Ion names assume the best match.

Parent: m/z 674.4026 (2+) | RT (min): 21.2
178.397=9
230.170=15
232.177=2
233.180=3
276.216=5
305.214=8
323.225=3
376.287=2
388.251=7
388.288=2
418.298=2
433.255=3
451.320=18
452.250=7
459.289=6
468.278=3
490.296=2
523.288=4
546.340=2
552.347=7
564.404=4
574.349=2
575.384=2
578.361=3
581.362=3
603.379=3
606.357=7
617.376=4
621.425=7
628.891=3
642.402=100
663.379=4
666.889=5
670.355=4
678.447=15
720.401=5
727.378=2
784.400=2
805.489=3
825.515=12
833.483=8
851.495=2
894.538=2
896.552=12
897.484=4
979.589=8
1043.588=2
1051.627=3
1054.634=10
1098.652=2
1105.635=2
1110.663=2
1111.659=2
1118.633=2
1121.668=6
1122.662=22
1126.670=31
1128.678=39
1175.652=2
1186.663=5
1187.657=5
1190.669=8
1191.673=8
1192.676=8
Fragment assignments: 642.402 = parent-CH4SO++ | 451.320 = y1+ | 678.447 = y4+ | 825.515 = y5+ | 896.552 = y6+ | 833.483 = b6-CH4SO+ | 305.214 = whole tag | 606.357 = b3-CH4SO+ | 621.425 = y3+ | 452.250 = b1+ | 459.289 = b2-CH4SO+ | 720.401 = b5-CH4SO+ | 663.379 = b4-CH4SO+ | 897.484 = b6+ | 564.404 = y2+ | 523.288 = b2+ | 670.355 = b3+ | 727.378 = b4+ | 784.400 = b5+
Proposed peptide: [+304.2071]-M[+15.9949]AFGGLK[+304.2071] [confident, 99%]
Mods: a TMTpro tag on the N-terminus, oxidation on M1 and a TMTpro tag on K7 | Monoisotopic mass: 1346.7877 Da | Intensity explained: 46% | Backbone bonds with an ion: 6 of 6 | Protein's organism: Saccharomyces cerevisiae | Precursor neutral mass: 1346.791 Da

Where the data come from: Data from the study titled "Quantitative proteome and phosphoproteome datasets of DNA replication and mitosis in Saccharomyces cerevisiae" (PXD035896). Sample species: Saccharomyces cerevisiae. Conditions of this sample: strain: W303; material: cells; genotype: wild type; medium: YEPD (yeast extract, peptone, glucose); method: TMT isobaric labelling. Protein cleavage by trypsin. Fragmentation = HCD.